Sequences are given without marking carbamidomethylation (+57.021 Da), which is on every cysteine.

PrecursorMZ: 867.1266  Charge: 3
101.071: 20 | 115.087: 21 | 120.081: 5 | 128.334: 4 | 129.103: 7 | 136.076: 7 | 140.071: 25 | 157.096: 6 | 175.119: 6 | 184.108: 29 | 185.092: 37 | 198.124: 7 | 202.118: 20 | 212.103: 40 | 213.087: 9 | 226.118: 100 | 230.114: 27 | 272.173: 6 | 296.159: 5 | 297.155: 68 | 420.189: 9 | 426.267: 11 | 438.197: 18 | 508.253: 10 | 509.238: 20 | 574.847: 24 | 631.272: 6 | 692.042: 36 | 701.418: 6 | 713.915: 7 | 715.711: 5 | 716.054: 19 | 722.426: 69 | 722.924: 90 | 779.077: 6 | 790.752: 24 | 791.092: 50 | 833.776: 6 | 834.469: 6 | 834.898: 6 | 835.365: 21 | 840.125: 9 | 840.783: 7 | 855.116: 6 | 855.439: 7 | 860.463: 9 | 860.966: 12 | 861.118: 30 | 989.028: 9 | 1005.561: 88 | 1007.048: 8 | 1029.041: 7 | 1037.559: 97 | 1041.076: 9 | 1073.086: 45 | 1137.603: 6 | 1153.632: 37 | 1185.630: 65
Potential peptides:
1. QTPQAPSGLM[+15.9949]EPPTPVTPVVQRPR (probable, 90%)
Error: -0.3 ppm
Intensity explained: 74%
Bond coverage: 10 of 23
Protein match: Synapsin-3 (Syn3, Q8JZP2)
Precursor neutral mass: 2598.358 Da
Residues whose order the peaks leave open: Q1-T2, P3-Q4, S7-L9, M10-E11, P12-T14, P15-T17, P18-R22
What each peak is: 101.071 is a1, 157.096 is int. PS-CO, 175.119 is y1, 185.092 is int. PS, 198.124 is int. PQ-CO, 202.118 is a2, 212.103 is b2-H2O, 213.087 is b2-NH3, 226.118 is int. PQ, 230.114 is b2, 272.173 is y2, 296.159 is int. PPT, 297.155 is int. PQA, 426.267 is y7^2+, 438.197 is b4-NH3, 508.253 is b5-H2O, 509.238 is b5-NH3, 574.847 is y10^2+, 713.915 is y13-NH3^2+, 722.426 is y13^2+, 722.924 is y13^2+ 13C, 860.463 is y15^2+, 860.966 is y15^2+ 13C, 861.118 is parent-H2O^3+, 989.028 is y18^2+, 1005.561 is y19-CH4SO^2+, 1029.041 is y19-NH3^2+, 1037.559 is y19^2+, 1041.076 is y20-CH4SO^2+, 1073.086 is y20^2+, 1153.632 is y22-CH4SO^2+, 1185.630 is y22^2+

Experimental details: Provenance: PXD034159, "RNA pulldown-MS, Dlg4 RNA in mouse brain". The sample was prepared from Mus musculus. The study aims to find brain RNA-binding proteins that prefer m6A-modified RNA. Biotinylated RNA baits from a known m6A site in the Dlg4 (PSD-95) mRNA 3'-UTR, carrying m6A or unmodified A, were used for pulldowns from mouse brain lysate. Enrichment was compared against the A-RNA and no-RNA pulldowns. The sample: material: brain lysate; extract: RNA pulldown eluate (biotin elution). Digestion of the proteins employed trypsin. The peptides were measured on Q Exactive HF.